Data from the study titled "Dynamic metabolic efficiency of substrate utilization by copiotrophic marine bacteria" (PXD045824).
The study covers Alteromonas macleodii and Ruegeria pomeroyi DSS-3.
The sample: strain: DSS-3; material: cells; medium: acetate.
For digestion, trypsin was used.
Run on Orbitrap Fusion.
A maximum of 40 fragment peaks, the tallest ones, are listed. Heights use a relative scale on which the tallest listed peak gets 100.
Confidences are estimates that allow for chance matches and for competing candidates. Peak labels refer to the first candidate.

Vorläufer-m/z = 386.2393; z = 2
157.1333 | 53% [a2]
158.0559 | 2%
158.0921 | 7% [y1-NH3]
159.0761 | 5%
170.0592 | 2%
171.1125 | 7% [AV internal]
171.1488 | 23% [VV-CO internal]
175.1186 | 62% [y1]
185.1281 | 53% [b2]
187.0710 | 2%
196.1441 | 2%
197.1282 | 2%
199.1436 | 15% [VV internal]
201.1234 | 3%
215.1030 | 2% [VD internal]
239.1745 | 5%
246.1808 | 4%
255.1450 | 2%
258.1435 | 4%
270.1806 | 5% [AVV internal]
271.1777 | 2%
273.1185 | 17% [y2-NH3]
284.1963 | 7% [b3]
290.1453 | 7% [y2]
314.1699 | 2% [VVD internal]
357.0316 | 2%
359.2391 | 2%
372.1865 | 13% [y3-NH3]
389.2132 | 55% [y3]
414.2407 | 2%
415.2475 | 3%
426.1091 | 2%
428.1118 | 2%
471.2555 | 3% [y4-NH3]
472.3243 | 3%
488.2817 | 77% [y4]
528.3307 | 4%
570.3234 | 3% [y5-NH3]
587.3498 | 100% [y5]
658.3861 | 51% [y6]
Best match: LAVVVDR
Confidence: 99%
Mods: none
Calculated mass: 770.4650 Da
Explained intensity: 91%
Bond coverage: 6 of 6
Species: Ruegeria pomeroyi
Order not shown by the fragments: none